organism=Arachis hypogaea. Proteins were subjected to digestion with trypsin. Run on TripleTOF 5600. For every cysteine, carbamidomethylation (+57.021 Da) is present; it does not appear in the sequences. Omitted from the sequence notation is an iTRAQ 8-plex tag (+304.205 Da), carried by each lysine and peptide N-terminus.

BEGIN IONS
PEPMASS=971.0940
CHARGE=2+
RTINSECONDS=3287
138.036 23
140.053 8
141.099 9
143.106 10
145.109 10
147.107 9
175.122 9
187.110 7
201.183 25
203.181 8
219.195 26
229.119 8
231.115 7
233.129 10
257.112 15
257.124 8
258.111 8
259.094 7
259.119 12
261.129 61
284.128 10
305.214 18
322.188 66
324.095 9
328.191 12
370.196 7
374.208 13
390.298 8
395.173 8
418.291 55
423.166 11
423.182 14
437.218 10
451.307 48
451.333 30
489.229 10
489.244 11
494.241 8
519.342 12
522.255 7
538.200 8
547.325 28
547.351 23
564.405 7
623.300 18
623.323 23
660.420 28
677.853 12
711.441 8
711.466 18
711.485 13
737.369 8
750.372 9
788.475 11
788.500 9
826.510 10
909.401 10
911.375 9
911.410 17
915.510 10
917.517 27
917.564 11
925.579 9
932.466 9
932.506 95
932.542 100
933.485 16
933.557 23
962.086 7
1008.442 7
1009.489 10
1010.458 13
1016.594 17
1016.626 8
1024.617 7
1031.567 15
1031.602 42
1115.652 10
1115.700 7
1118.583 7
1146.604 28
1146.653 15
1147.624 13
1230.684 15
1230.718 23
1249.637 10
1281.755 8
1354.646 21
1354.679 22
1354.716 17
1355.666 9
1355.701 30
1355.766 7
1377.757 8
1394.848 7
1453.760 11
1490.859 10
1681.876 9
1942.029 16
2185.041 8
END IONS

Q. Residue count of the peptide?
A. The peptide has 11 residues.

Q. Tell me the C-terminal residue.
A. K, that is, lysine.

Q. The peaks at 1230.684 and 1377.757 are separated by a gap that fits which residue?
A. gap=147.073; residue=phenylalanine (F); residue mass=147.068

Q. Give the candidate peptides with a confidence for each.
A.
#1 LELQEVVDFLK [confident, 99%]

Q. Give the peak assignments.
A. y2 = 564.405, y3 = 711.466, y4 = 826.510, y5 = 925.579, y6 = 1024.617, y8 = 1281.755, b1 = 418.291, b3 = 660.420, b4 = 788.475, b5 = 917.517, b6 = 1016.594, b7 = 1115.652, b8 = 1230.684, b9 = 1377.757, b10 = 1490.859, a1 = 390.298, a2 = 519.342, prec-18^2 = 962.086, whole tag = 305.214

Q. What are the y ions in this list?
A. y2, y3, y4, y5, y6 and y8.